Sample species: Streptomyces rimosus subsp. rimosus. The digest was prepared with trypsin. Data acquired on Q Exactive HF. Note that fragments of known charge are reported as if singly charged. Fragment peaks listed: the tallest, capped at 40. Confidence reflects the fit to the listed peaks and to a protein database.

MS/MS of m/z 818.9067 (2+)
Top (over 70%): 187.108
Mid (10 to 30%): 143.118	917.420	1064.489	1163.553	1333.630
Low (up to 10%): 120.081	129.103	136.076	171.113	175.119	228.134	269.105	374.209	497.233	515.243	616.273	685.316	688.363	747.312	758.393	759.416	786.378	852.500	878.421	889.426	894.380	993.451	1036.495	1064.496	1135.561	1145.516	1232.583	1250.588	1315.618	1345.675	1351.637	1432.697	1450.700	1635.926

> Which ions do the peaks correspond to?
187.108 -> y2 +PA, 171.113 -> b2 +AV, 786.378 -> b7, 917.420 -> b8 +M, 1064.489 -> b9 +F, 1163.553 -> b10 +V, 1250.588 -> b11 +S, 1351.637 -> b12 +T, 1450.700 -> b13 +V, 1232.583 -> b11-18, 1333.630 -> b12-18, 1432.697 -> b13-18, 143.118 -> a2, 889.426 -> a8, 1036.495 -> a9, 1135.561 -> a10, 269.105 -> internal-HM, 515.243 -> internal-HMFV, 120.081 -> immonium F, 136.076 -> immonium Y

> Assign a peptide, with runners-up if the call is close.
AVN[+0.9840]SYLHMFVSTVPA (prob. 90%)

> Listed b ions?
b2, b7, b8, b9, b10, b11, b12 and b13.

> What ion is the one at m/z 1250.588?
For m/z 1250.588, the assignment is b11: the first 11 residues (AVNSYLHMFVS), charge 1+.